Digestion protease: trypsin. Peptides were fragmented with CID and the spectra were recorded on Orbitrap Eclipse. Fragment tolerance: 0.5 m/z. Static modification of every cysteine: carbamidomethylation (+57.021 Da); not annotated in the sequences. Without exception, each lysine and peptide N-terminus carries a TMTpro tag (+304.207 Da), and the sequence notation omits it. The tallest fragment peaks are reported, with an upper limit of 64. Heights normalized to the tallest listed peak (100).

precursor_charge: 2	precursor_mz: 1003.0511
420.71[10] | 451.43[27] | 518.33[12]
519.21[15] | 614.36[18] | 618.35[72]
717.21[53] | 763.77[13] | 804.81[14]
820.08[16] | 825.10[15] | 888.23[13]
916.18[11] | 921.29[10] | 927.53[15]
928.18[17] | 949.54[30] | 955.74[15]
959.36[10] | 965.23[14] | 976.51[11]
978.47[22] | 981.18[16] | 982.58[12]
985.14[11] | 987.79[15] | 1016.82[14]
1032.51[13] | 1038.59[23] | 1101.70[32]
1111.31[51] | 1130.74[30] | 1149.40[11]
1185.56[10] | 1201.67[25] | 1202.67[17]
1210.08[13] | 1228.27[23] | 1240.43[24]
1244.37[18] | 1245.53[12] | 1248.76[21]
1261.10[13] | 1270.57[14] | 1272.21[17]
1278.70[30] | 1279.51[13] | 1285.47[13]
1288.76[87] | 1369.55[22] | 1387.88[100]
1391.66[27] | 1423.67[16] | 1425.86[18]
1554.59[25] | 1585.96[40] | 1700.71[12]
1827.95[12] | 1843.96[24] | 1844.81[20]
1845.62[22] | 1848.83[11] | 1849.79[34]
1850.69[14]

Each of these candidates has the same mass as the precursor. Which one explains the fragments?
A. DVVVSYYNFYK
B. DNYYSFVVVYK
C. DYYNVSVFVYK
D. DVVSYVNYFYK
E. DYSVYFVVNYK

A, DVVVSYYNFYK. A count of matched b and y ions gives 16 for A, 6 for B, 7 for C, 11 for D and 7 for E.

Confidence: confident, 99%
Peak identities: 451.43 -> y1, 614.36 -> y2, 1038.59 -> y5, 1201.67 -> y6, 1288.76 -> y7, 1387.88 -> y8, 1585.96 -> y10, 519.21 -> b2, 618.35 -> b3, 717.21 -> b4, 1130.74 -> b7, 1391.66 -> b9, 949.54 -> b6-H2O, 1202.67 -> y6+i